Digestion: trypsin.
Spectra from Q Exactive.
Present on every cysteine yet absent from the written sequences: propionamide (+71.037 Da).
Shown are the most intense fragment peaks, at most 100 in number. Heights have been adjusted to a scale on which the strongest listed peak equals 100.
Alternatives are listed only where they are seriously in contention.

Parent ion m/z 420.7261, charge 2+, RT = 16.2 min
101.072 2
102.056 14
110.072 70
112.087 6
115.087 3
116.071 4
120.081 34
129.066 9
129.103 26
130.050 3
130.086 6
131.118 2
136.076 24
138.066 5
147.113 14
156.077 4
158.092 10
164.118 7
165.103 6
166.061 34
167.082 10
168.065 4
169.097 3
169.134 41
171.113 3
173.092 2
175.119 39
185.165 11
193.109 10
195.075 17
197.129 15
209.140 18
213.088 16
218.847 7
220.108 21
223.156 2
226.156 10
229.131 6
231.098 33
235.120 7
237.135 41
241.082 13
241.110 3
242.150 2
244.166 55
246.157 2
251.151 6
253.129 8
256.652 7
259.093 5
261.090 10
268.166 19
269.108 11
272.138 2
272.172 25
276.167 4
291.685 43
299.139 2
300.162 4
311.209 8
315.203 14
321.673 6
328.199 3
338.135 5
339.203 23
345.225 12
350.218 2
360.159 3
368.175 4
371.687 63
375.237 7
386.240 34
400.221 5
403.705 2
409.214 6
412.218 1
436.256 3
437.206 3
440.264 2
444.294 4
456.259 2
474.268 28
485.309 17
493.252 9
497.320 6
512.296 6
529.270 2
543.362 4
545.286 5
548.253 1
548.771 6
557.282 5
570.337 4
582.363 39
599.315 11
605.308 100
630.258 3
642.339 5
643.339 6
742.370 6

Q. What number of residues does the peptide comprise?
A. Peptide length = 8 residues.

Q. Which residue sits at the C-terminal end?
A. Lysine (K)

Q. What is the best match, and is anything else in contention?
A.
1. EEPVAAPK (prob. 0.99)

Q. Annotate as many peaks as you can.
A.
y2	244.166
y6²⁺	291.685
y6	582.363
y4	386.240
a2	231.098
y1-H2O	129.103
int(PVAA)	339.203
int(PVA)	268.166
y5	485.309
y1	147.113
a1	102.056
y3	315.203
b2-H2O	241.082
y2-H2O	226.156
y1-NH3	130.086
b2	259.093
b3-H2O	338.135
int(PVAAP)	436.256
b4-H2O	437.206
int(VAA)	242.150
precursor-NH3²⁺	412.218

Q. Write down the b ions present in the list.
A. b2.

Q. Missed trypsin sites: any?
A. None present.

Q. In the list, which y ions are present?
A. y1, y2, y3, y4, y5 and y6.